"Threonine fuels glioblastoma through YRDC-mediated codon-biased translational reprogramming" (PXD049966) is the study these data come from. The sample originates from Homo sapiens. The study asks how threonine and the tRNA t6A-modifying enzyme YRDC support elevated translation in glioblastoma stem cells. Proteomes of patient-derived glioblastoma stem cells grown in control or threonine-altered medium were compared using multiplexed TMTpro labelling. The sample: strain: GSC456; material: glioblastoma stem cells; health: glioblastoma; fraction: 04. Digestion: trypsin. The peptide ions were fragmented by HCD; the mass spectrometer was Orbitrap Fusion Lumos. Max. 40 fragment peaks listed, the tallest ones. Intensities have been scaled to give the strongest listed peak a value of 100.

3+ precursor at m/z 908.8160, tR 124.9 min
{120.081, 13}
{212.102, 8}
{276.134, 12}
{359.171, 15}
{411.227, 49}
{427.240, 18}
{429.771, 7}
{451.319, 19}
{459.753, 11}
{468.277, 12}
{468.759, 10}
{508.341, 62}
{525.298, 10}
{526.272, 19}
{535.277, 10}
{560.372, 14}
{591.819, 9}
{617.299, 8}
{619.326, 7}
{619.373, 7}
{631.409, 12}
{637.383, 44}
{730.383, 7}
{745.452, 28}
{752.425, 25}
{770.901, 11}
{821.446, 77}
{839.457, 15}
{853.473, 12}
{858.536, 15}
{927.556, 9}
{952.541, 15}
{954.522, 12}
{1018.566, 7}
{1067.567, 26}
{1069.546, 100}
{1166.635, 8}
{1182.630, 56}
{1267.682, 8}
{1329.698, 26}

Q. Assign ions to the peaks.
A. y1 (451.32) | y2 (508.34) | y3 (637.38) | y4 (839.46) | y5 (952.54) | y6 (1067.57) | y7 (1166.64) | y8 (1267.68) | b1 (468.28) | b2 (525.30) | b4 (752.43) | b5 (853.47) | b6 (954.52) | b7 (1069.55) | b8 (1182.63) | b9 (1329.70) | y3-H2O (619.37) | y4-H2O (821.45) | y4-H2O(2+) (411.23) | int. FQ (276.13) | imm(F) (120.08)

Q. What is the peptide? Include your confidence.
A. (tmtpro)-YGINTTDIFQTVDLW(ox)EGK(tmtpro) (confidence 90%)

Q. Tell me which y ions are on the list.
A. y1, y2, y3, y4, y5, y6, y7 and y8.

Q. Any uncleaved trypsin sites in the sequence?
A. No missed cleavages.